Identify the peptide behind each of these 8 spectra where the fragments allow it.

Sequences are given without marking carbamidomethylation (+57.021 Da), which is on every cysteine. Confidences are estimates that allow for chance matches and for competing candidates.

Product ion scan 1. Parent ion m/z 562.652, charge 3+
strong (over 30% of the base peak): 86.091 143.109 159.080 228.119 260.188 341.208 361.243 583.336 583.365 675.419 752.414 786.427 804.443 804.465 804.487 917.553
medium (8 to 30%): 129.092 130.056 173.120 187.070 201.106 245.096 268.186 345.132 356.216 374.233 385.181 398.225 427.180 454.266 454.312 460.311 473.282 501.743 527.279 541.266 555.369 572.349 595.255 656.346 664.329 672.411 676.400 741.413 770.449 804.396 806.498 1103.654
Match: unassigned

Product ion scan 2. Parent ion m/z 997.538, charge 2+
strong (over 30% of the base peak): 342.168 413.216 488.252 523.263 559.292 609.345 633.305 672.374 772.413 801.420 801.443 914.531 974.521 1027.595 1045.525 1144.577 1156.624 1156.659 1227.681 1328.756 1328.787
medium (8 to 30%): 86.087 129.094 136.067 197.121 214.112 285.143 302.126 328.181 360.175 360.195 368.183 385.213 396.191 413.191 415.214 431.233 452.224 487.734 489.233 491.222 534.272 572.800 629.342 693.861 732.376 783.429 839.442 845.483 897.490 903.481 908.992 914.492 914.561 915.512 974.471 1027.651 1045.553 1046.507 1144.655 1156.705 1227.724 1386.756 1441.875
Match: no peptide assigned

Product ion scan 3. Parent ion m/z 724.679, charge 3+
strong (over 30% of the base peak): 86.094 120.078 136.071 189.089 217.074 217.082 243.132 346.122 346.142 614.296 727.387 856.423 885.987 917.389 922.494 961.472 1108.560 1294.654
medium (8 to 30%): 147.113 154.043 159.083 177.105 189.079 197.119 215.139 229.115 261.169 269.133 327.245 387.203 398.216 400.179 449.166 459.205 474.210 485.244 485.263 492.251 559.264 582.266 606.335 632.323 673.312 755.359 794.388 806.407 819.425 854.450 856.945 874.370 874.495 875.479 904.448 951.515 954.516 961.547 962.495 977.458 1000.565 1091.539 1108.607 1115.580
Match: no confident match

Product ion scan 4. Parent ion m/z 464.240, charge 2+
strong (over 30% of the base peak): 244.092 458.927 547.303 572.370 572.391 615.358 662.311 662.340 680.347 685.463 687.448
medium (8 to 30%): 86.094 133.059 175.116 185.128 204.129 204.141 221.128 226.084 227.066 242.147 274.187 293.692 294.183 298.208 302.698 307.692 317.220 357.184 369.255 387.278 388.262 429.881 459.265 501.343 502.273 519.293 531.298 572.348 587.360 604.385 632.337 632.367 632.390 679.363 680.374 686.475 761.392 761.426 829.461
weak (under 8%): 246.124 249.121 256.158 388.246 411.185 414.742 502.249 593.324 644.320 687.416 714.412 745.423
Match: unidentified

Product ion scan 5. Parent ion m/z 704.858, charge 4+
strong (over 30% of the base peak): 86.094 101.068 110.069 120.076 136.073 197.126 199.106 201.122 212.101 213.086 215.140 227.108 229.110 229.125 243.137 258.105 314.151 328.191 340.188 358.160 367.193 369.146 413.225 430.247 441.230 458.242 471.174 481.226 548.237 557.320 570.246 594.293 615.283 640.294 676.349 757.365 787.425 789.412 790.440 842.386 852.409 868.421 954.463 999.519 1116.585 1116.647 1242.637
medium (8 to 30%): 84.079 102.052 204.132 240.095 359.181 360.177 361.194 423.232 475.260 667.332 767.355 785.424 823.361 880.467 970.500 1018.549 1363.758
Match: VEEQEPELTSTPNFVVEVIKNDDGK
Assignment confidence: 70%
Explained peaks: imm L/I at 86.094; y10 at 1116.585; y14 2+ at 787.425; y5 at 548.237; int(PEL) at 340.188; a2 at 201.122; int(PNFV) at 458.242; y7 at 789.412; y9-H2O at 999.519; b3 at 358.160; b7-H2O at 823.361; imm K-NH3 at 84.079; y2 at 204.132

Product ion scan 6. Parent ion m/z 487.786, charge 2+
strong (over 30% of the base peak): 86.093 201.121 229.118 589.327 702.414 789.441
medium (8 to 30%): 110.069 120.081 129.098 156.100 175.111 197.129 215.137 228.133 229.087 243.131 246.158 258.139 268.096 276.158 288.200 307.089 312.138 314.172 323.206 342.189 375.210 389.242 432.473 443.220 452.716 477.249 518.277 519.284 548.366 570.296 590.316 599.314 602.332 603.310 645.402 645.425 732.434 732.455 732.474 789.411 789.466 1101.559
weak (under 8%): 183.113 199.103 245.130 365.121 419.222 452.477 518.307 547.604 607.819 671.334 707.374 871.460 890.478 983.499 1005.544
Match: ELSPLFLR
Assignment confidence: 60%
Explained peaks: imm L/I at 86.093; a2 at 215.137; b2 at 243.131; imm F at 120.081; y5 2+ at 323.206; y5 at 645.402; y6 at 732.434; y2 at 288.200

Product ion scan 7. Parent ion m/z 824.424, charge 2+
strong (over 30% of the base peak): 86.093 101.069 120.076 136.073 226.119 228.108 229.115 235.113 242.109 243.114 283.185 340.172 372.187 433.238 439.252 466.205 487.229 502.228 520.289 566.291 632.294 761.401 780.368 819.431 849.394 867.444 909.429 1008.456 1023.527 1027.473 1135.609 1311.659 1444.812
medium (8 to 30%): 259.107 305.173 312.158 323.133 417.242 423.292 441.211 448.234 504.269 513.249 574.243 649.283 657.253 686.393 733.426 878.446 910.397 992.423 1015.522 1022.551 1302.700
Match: no reliable match

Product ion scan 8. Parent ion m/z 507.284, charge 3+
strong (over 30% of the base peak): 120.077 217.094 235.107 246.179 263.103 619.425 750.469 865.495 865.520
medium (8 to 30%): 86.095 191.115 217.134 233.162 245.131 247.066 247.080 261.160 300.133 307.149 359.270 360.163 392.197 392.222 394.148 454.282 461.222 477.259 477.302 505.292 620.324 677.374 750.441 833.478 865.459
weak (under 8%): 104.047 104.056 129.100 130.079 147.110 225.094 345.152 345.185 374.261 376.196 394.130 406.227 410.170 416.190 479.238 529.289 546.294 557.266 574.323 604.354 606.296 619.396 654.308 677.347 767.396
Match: unassigned

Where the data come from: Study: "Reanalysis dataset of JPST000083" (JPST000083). The sample derives from Homo sapiens. Deep proteome profiling of a human induced pluripotent stem cell line by single-shot LC-MS/MS on a two-meter monolithic silica C18 capillary column without prefractionation. there are no experimental groups. Protein cleavage by trypsin. The instrument used was TripleTOF 5600.